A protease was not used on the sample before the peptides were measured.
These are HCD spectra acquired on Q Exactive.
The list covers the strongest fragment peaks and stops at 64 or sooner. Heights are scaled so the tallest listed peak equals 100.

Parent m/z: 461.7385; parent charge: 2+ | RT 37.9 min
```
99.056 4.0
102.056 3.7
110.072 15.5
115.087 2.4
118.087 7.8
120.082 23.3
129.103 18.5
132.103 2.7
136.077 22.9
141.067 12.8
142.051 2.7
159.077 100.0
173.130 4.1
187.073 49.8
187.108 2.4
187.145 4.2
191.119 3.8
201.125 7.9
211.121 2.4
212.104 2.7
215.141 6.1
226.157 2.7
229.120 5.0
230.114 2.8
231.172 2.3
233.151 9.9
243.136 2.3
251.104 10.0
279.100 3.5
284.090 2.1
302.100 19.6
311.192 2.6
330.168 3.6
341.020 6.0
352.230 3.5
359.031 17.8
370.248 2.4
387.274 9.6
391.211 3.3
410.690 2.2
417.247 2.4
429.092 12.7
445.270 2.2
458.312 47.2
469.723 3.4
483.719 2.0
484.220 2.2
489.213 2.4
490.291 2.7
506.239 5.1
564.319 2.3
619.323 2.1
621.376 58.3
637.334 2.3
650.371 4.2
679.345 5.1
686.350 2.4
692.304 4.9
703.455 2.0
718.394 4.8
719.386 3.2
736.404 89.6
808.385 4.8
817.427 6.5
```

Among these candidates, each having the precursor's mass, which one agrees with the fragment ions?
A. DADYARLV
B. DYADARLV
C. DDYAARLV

A (DADYARLV). Series b and y, matched ions: 10 for A, 6 for B and 5 for C.

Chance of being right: 0.99
Matched peaks: 159.08 = a2 | 736.40 = y6 | 621.38 = y5 | 187.07 = b2 | 458.31 = y4 | 136.08 = immonium Y | 302.10 = b3 | 251.10 = internal DY-28 | 387.27 = y3 | 118.09 = y1 | 506.24 = internal DYAR | 692.30 = b6 | 718.39 = y6-18 | 279.10 = internal DY | 391.21 = internal YAR | 311.19 = y5^2+ | 370.25 = y3-17 | 231.17 = y2 | 284.09 = b3-18